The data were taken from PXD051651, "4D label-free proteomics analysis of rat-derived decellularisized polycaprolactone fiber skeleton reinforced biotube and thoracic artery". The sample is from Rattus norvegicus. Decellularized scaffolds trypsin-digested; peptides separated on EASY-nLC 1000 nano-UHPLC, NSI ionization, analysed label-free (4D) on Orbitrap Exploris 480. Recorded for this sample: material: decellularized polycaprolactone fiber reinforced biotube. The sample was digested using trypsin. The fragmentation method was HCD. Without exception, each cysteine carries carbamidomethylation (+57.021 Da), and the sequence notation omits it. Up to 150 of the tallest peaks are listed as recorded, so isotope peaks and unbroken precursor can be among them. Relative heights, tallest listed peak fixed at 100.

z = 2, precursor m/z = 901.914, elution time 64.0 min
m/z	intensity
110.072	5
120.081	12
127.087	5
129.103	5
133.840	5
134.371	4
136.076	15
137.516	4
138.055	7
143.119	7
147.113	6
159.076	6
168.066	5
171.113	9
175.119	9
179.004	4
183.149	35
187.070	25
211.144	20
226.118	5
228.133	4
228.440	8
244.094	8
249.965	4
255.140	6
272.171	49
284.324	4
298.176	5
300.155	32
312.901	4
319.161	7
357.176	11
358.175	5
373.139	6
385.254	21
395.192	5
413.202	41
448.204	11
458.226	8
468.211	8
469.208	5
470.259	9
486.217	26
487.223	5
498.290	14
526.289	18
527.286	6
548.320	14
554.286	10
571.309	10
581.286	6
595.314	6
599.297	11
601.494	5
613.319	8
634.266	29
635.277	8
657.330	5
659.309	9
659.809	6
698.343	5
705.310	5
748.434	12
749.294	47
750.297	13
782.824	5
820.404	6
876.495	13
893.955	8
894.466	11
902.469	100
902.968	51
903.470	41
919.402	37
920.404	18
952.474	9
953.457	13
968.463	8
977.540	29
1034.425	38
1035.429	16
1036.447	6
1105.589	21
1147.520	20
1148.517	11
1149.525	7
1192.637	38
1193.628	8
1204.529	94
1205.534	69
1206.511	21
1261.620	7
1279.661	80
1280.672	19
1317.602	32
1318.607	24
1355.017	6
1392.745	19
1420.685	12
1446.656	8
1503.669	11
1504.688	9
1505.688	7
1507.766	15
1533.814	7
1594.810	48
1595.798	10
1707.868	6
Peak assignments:
- 147.113: y1+
- 319.161: y3+
- 448.204: y4+
- 634.266: y6+
- 749.294: y7+
- 919.402: y9+
- 1034.425: y10+
- 1147.520: y11+
- 1204.529: y12+
- 1317.602: y13+
- 659.309: y13++
- 1446.656: y14+
- 1503.669: y15+
- 187.070: b2+
- 300.155: b3+
- 357.176: b4+
- 486.217: b5+
- 599.297: b6+
- 129.103: y1-H2O+
- 468.211: b5-H2O+
- 581.286: b6-H2O+
- 159.076: a2+
- 458.226: a5+
- 571.309: a6+
- 487.223: b5+ isotope
- 659.809: y13++ isotope
- 750.297: y7+ isotope
- 920.404: y9+ isotope
- 1035.429: y10+ isotope
- 1148.517: y11+ isotope
- 1149.525: y11+ 2nd isotope
- 1205.534: y12+ isotope
- 1318.607: y13+ isotope
Proposed sequence: GELGEIGLDGLDGEEGDK [confident]
Mods: none; Cleavages seen: 13 of 17; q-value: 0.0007; Neutral mass: 1801.813 Da; Residues the ladder does not order: G1-E2, G10-L11, G13-E14, G16-D17